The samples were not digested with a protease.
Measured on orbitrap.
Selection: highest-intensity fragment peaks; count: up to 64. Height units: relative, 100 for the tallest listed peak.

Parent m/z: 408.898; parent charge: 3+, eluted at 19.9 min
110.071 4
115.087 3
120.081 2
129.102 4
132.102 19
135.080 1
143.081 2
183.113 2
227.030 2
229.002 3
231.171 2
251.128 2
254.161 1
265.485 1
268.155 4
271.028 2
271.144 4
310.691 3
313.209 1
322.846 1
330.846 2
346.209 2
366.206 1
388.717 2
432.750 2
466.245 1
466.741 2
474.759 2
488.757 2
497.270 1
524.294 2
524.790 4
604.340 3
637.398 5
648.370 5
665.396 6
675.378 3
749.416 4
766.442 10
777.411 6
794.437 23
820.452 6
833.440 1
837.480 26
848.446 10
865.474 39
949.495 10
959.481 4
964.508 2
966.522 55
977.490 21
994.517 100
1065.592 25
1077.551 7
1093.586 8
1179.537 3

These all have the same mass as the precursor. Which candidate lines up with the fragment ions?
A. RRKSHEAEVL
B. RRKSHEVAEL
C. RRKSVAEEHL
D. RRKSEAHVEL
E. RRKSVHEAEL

A = RRKSHEAEVL.

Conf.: 99%
Fragment annotation: 994.517 (b8) | 966.522 (a8) | 865.474 (b7) | 837.480 (a7) | 1065.592 (a9) | 794.437 (b6) | 977.490 (b8-17) | 132.102 (y1) | 848.446 (b7-17) | 766.442 (a6) | 1093.586 (b9) | 777.411 (b6-17) | 665.396 (b5) | 648.370 (b5-17) | 637.398 (a5) | 110.071 (immonium H) | 488.757 (b8-18^2) | 231.171 (y2) | 388.717 (b6-18^2) | 313.209 (b2)